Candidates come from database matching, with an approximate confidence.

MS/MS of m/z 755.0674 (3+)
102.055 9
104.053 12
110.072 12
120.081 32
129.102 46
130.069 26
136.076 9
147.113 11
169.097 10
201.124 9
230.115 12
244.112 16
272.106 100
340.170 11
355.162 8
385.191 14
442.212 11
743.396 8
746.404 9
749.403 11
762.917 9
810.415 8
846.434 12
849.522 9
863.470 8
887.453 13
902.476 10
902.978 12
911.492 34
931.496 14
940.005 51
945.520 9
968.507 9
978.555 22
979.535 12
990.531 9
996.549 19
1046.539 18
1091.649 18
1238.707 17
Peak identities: {"y_1 +K": 147.113, "y_7": 849.522, "y_8 +E": 978.555, "y_9 +I": 1091.649, "y_10 +F": 1238.707, "y_13^2 +GTQ": 762.917, "y_16^2 +PAE": 911.492, "y_17^2 +G": 940.005, "y_18^2 +I": 996.549, "b_2 +(+26)-MN": 272.106, "b_3 +I": 385.191, "b_4 +G": 442.212, "y_1-H2O": 129.102, "y_16-NH3^2": 902.978, "y_17-NH3^2": 931.496, "a_1": 130.069, "a_2": 244.112, "int PA": 169.097, "int TQ": 230.115, "int GPAE": 355.162, "immonium E": 102.055, "immonium M": 104.053, "immonium F": 120.081}
Possible identities: {"(+26)-MNIGPAEGTQFIESFKNLIK": "long shot"}

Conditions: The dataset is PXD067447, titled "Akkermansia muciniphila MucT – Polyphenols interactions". The origin of the sample is Akkermansia muciniphila ATCC BAA-835. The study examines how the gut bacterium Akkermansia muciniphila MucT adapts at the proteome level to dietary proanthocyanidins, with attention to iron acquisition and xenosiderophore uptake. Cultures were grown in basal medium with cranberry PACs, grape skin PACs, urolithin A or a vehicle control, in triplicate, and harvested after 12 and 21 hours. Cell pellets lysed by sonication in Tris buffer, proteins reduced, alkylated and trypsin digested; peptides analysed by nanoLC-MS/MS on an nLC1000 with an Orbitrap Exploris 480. Conditions of this sample: strain: MucT (ATCC BAA-835); material: cells; medium: basal medium; treatment: vehicle control; time: 21 h. Proteolytic enzyme: trypsin. Note that the data were acquired on Orbitrap Exploris 480 with HCD fragmentation.